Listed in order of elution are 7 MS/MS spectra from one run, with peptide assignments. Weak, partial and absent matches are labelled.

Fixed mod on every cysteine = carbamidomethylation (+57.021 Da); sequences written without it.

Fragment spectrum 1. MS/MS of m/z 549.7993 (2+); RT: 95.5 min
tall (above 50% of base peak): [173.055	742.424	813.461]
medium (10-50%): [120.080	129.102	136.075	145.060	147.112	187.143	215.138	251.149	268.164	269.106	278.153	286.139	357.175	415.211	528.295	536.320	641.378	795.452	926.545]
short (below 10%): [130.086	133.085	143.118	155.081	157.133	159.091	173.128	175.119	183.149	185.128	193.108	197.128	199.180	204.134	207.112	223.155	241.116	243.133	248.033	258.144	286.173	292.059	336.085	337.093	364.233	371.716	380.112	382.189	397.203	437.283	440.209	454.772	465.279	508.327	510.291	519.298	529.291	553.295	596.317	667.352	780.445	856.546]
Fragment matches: y1 = 147.112, y2 = 278.153, y3 = 415.211, y4 = 528.295, y5 = 641.378, y6 = 742.424, y6(2+) = 371.716, y7 = 813.461, y8 = 926.545, b1 = 173.055, b2 = 286.139, b3 = 357.175, y1-18 = 129.102, y1-17 = 130.086, y3-18 = 397.203, y7-18 = 795.452, y8-18(2+) = 454.772, b4-18 = 440.209, b5-18 = 553.295, a1 = 145.060, a2 = 258.144, internal-LA-28 = 157.133, internal-LA = 185.128, internal-TL-28 = 187.143, internal-TL-18 = 197.128, internal-TL = 215.138, internal-LH-28 = 223.155, internal-LH = 251.149, internal-LAT-18 = 268.164, internal-HM = 269.106, internal-LAT = 286.173, internal-LLH = 364.233, internal-LHM = 382.189, internal-TLLH = 465.279
First choice: [+43.0058]-ELATLLHMK
ID confidence: 0.99
Calculated mass: 1097.5903 Da
Backbone bonds with an ion: 8 of 8

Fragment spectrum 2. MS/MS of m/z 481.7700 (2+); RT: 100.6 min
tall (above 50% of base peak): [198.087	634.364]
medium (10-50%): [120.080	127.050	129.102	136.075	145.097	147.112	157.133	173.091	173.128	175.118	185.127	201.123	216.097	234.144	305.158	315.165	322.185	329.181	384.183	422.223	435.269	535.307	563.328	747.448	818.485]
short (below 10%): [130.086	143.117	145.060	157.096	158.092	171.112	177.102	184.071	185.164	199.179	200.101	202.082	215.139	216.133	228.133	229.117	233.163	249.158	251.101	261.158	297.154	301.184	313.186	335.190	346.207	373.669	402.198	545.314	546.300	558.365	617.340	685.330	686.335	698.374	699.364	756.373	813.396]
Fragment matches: y1 = 175.118, y2 = 322.185, y3 = 435.269, y4 = 563.328, y5 = 634.364, y6 = 747.448, y7 = 818.485, b1 = 145.060, b2 = 216.097, b3 = 329.181, y1-17 = 158.092, y2-17 = 305.158, y4-18 = 545.314, y4-17 = 546.300, y5-17 = 617.340, b2-18 = 198.087, a3 = 301.184, internal-AL-28 = 157.133, internal-AL = 185.127, internal-AQ = 200.101, internal-IF-28 = 233.163, internal-IF = 261.158, internal-LAQ = 313.186, immonium F = 120.080
First choice: [+43.0058]-TALAQIFR
ID confidence: 0.99
Calculated mass: 961.5345 Da
Backbone bonds with an ion: 7 of 7

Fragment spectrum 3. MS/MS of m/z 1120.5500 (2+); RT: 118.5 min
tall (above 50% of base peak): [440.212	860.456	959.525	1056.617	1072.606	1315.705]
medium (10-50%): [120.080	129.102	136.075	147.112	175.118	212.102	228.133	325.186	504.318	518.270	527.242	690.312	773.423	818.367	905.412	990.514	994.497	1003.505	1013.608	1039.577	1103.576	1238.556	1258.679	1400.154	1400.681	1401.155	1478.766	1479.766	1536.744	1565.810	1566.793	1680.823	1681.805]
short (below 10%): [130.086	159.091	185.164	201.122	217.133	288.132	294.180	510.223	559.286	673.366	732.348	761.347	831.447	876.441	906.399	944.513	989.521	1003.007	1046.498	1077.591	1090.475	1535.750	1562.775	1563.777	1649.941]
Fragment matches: y1 = 175.118, y8 = 773.423, y9 = 860.456, y10 = 959.525, y11 = 1072.606, y12 = 1258.679, y13 = 1315.705, y14 = 1478.766, y15 = 1565.810, y16 = 1680.823, y19(2+) = 1003.007, b5 = 559.286, b7 = 761.347, y19-17(2+) = 994.497, b8-18 = 906.399, internal-PN = 212.102, internal-NL = 228.133, internal-PNL = 325.186, internal-PNLD = 440.212, internal-PNLDS = 527.242, immonium F = 120.080, immonium Y = 136.075, immonium W = 159.091, y19(2+) isotope = 1003.505, y14 isotope = 1479.766
First choice: FSPNLDSYGWLVSGGQSGLVR selected as M+1
ID confidence: 0.90
Calculated mass: 2238.1069 Da
Backbone bonds with an ion: 11 of 20

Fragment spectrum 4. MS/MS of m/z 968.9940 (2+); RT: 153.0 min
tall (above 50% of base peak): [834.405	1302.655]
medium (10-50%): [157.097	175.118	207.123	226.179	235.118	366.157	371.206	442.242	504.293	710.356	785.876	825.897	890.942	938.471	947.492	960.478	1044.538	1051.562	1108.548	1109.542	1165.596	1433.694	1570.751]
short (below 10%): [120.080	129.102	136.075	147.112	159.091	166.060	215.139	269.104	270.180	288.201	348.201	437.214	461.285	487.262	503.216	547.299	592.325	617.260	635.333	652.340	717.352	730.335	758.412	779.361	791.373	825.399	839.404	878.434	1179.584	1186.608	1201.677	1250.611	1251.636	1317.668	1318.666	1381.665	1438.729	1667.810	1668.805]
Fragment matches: y1 = 175.118, y4 = 547.299, y5 = 710.356, y6 = 839.404, y7 = 938.471, y8 = 1051.562, y9 = 1165.596, y10 = 1302.655, y11 = 1433.694, y11(2+) = 717.352, y12 = 1570.751, y12(2+) = 785.876, y13 = 1667.810, y13(2+) = 834.405, y14(2+) = 890.942, b1 = 157.097, b2 = 270.180, b4 = 504.293, b5 = 635.333, y13-18(2+) = 825.399, y13-17(2+) = 825.897, a1 = 129.102, parent-17(2+) = 960.478, internal-PH-28 = 207.123, internal-PH = 235.118, internal-HM = 269.104, internal-LPH = 348.201, internal-PHM = 366.157, internal-PHMH = 503.216, internal-PHMHN = 617.260, immonium Y = 136.075, y13 isotope = 1668.805
First choice: [+43.0058]-LLPHMHNIVEYMLQR
ID confidence: 0.95
Calculated mass: 1935.9811 Da
Backbone bonds with an ion: 12 of 14

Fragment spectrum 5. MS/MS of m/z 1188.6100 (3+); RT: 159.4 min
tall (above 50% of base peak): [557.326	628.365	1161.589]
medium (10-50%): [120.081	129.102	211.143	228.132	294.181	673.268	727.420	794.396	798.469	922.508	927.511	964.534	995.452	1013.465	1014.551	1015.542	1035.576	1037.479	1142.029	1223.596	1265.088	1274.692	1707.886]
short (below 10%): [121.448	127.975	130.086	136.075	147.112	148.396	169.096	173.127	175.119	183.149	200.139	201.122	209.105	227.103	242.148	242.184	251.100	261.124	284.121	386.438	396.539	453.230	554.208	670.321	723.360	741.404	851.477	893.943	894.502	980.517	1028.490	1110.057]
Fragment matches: y1 = 147.112, y5 = 557.326, y6 = 628.365, y7 = 727.420, y8 = 798.469, y9 = 927.511, y10 = 1014.551, y12 = 1274.692, b2 = 242.184, b8 = 964.534, b9 = 1035.576, y1-18 = 129.102, y1-17 = 130.086, b16-18(2+) = 893.943, internal-AP = 169.096, internal-PL-28 = 183.149, internal-PL = 211.143, internal-PE = 227.103, internal-AVA = 242.148, internal-SY = 251.100, internal-PY = 261.124, internal-PESEET = 673.268, immonium F = 120.081, immonium Y = 136.075
First choice: LKPYVSYLAPESEETPLTAAQ[+0.9840]LFSEAVAPAIEK
ID confidence: 0.65
Could also be: LKPYVSYLAPESEETPLTAAQLFSEAVAPAIEK selected as M+1 - 0.25
The 1 Da shift has two readings: isotope or deamidation.

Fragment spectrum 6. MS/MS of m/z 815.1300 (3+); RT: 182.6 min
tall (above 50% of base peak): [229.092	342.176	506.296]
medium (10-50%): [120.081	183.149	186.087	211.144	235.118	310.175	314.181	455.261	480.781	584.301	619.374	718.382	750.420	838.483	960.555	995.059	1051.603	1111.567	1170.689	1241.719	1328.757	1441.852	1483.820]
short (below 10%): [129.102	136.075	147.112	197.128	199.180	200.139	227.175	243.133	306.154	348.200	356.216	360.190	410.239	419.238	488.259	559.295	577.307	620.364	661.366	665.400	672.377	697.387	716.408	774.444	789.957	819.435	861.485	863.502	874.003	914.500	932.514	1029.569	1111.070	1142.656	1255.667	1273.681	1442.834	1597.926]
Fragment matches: y1 = 147.112, y2 = 310.175, y4 = 506.296, y5 = 619.374, y6 = 750.420, y7 = 863.502, y8 = 960.555, y8(2+) = 480.781, y10 = 1170.689, y11 = 1241.719, y12 = 1328.757, y13 = 1441.852, y14(2+) = 789.957, y15(2+) = 838.483, y16(2+) = 874.003, y18(2+) = 995.059, y19(2+) = 1051.603, b2 = 229.092, b3 = 342.176, b4 = 455.261, b5 = 584.301, b6 = 697.387, b12 = 1273.681, b14 = 1483.820, y1-18 = 129.102, b12-18 = 1255.667, a3 = 314.181, internal-PL-28 = 183.149, internal-PV = 197.128, internal-LL-28 = 199.180, internal-PL = 211.144, internal-LL = 227.175, internal-PH = 235.118, internal-LE = 243.133, internal-APH = 306.154, internal-PHL = 348.200, internal-LLE = 356.216, internal-PVY = 360.190, internal-IAPH = 419.238, internal-PLPIML = 665.400, immonium Y = 136.075
First choice: [+43.0058]-ANLLEIAPHLSAPLPIMLPVYK
ID confidence: 0.99
Calculated mass: 2442.3709 Da
Backbone bonds with an ion: 18 of 21

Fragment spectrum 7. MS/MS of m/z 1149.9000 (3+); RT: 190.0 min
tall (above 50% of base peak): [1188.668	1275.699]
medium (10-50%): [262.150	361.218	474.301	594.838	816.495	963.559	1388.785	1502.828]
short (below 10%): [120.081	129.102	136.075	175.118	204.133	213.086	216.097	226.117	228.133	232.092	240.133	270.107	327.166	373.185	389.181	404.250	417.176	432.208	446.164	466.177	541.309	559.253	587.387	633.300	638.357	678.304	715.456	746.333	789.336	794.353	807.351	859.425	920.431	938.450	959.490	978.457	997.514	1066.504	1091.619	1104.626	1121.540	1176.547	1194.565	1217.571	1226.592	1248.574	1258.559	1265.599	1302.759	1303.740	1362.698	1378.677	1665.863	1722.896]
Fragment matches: y1 = 175.118, y2 = 262.150, y3 = 361.218, y4 = 474.301, y5 = 587.387, y7 = 816.495, y8 = 963.559, y9 = 1091.619, y10 = 1188.668, y10(2+) = 594.838, y11 = 1275.699, y11(2+) = 638.357, y12 = 1388.785, y13 = 1502.828, y15 = 1722.896, b3 = 232.092, b5 = 432.208, b9 = 938.450, b10 = 1066.504, b11 = 1194.565, b12 = 1265.599, b13 = 1378.677, b4-18 = 327.166, b7-18 = 678.304, b8-18 = 807.351, b9-18 = 920.431, b11-18 = 1176.547, b12-17 = 1248.574, internal-PQ = 226.117, internal-NL = 228.133, internal-PQF = 373.185, internal-MGYN = 466.177, immonium F = 120.081, immonium Y = 136.075
First choice: SGSISYTELQQALSQ[+0.9840]MGYNLSPQFTQLLVSR
ID confidence: 0.75
Could also be: SGSISYTELQQALSQMGYNLSPQFTQLLVSR selected as M+1 - 0.25
The 1 Da shift has two readings: isotope or deamidation.

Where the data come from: In terms of species, the sample is from Homo sapiens. Conditions of this sample: run type: fraction series; strain: HEK293; material: cells; dose: 1 mg peptide; fraction: 03. Digested with trypsin. For these spectra the fragmentation method was HCD.